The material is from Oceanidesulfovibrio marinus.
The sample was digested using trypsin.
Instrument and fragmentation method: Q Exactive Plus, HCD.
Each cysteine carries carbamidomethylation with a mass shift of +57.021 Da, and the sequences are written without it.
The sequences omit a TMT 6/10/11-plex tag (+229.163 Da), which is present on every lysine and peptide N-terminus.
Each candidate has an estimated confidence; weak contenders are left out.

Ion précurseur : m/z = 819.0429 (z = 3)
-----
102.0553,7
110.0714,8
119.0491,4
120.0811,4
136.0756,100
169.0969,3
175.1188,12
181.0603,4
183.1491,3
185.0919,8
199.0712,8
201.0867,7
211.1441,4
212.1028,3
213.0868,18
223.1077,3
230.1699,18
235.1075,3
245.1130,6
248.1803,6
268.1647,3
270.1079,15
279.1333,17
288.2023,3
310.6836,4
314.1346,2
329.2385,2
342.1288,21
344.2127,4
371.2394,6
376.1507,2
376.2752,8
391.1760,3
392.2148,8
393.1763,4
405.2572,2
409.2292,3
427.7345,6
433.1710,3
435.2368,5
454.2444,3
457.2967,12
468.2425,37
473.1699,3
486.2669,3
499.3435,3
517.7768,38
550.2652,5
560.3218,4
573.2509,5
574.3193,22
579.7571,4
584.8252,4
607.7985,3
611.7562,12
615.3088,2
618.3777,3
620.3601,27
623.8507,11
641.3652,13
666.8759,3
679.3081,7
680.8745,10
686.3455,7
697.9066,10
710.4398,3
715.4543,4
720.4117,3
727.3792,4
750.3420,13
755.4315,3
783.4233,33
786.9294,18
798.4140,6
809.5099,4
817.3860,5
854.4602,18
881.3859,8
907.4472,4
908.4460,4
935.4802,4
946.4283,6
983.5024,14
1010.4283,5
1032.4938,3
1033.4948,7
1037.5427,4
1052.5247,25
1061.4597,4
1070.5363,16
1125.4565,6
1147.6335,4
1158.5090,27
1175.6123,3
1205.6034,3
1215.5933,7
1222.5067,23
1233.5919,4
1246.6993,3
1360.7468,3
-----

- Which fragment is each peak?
  175.12: y1 +R
288.20: y2 +L
435.24: y3 +M[Oxidation]
550.27: y4 +D
679.31: y5 +E
750.34: y6 +A
881.39: y7 +M
1010.43: y8 +E
1125.46: y9 +D
1222.51: y10 +P
611.76: y10^2+
344.21: b1 +N
457.30: b2 +I
620.36: b3 +Y
783.42: b4 +Y
854.46: b5 +A
983.50: b6 +E
1070.54: b7 +S
1233.59: b8 +Y
371.24: y3-64
486.27: y4-64
615.31: y5-64
686.35: y6-64
817.39: y7-64
946.43: y8-64
1061.46: y9-64
1158.51: y10-64
579.76: y10-64^2+
1052.52: b7-18
1215.59: b8-18
755.43: a4
1205.60: a8
342.13: int. PDE
376.15: int. YPD
473.17: int. PDEM
102.06: imm E
136.08: imm Y
230.17: cleaved tag

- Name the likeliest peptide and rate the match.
  * NIYYAESYPDEMAEDM[Oxidation]LR, probability 0.99

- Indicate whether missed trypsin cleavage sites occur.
  No missed cleavages.